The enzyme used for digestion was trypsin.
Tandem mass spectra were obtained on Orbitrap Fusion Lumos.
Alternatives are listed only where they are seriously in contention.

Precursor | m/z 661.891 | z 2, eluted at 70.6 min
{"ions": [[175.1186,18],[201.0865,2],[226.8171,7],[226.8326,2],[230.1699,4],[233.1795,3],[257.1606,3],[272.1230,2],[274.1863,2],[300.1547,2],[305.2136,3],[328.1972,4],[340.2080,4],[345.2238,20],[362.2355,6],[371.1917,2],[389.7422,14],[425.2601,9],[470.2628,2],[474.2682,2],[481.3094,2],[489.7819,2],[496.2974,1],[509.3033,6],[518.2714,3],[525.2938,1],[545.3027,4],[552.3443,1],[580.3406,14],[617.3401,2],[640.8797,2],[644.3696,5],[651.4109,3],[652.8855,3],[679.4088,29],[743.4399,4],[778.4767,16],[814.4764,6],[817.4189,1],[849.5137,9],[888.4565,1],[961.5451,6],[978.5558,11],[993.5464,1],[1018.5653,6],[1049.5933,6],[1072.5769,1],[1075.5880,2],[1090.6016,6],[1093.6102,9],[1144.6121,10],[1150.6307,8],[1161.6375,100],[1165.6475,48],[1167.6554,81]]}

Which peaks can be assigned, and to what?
{"y1": 175.1186, "y2": 274.1863, "y3": 345.2238, "y4": 474.2682, "y5": 545.3027, "y6": 644.3696, "y7": 743.4399, "y8": 814.4764, "y9": 961.5451, "b1": 362.2355, "b2": 509.3033, "b3": 580.3406, "b4": 679.4088, "b5": 778.4767, "b6": 849.5137, "b7": 978.5558, "b8": 1049.5933, "y2-NH3": 257.1606, "y3-NH3": 328.1972, "a2": 481.3094, "a3": 552.3443, "a4": 651.4109, "precursor-H2O 2+": 652.8855, "internal AEA": 272.1230, "internal VAE": 300.1547, "internal VAEA": 371.1917, "cleaved tag": 305.2136}

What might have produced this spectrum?
(tmtpro)-GFAVVAEAVR, very strong, 99%